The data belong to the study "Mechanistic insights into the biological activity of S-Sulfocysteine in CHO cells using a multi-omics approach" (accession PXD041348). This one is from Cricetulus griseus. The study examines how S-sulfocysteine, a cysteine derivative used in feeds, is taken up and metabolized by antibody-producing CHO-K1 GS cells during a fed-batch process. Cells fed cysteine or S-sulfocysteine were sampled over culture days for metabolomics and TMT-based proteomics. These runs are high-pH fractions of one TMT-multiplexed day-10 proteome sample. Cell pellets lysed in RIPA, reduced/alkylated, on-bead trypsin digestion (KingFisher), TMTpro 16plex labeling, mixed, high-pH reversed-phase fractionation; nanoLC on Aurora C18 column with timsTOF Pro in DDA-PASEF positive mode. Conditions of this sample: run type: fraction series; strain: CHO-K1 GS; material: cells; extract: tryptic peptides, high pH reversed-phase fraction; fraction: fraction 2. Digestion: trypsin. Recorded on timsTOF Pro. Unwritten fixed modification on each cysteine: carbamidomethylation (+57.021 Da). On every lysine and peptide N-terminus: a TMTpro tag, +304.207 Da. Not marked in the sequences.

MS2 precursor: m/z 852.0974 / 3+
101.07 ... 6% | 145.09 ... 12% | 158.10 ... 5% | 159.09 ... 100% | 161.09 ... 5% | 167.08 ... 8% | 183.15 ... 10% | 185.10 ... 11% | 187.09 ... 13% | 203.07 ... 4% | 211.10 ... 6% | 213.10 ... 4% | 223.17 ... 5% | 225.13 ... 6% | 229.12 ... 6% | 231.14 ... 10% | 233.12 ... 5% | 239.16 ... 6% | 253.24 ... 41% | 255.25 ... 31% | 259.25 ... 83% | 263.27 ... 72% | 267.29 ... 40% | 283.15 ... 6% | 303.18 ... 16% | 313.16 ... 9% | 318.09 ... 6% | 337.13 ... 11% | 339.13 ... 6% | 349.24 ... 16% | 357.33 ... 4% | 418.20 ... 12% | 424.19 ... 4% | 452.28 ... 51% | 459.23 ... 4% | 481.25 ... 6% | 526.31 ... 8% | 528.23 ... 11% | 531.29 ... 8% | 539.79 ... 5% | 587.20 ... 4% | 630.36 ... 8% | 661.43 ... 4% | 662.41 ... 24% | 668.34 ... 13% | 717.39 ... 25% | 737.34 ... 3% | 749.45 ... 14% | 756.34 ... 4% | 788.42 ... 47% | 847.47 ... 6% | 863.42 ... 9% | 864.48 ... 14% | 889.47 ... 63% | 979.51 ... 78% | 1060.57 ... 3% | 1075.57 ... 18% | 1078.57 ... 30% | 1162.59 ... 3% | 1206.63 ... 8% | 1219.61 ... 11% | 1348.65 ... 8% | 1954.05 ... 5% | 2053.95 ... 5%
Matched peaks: 303.18 = y2, 531.29 = y4, 630.36 = y5, 717.39 = y6, 788.42 = y7, 889.47 = y8, 1162.59 = y10, 1219.61 = y11, 1348.65 = y12, 452.28 = b1, 662.41 = b3, 749.45 = b4, 864.48 = b5, 979.51 = b6, 1078.57 = b7, 1206.63 = b8, 1060.57 = b7-H2O, 203.07 = internal SD, 229.12 = internal LD, 318.09 = internal SDD, 528.23 = internal PLSDD, 101.07 = imm(Q), 159.09 = imm(W)
Hits:
* FPLSDDVQEGSWTASVLDQR	0.99
Modifications: only the fixed ones
Monoisotopic mass: 2553.2672 Da
Precursor error: +1.2 ppm
Explained intensity: 50%
Bond coverage: 15 of 19
From protein: Protein-glutamine gamma-glutamyltransferase 2 (Tgm2, G3GXZ0)
Species: Cricetulus griseus
Precursor neutral mass: 2553.270 Da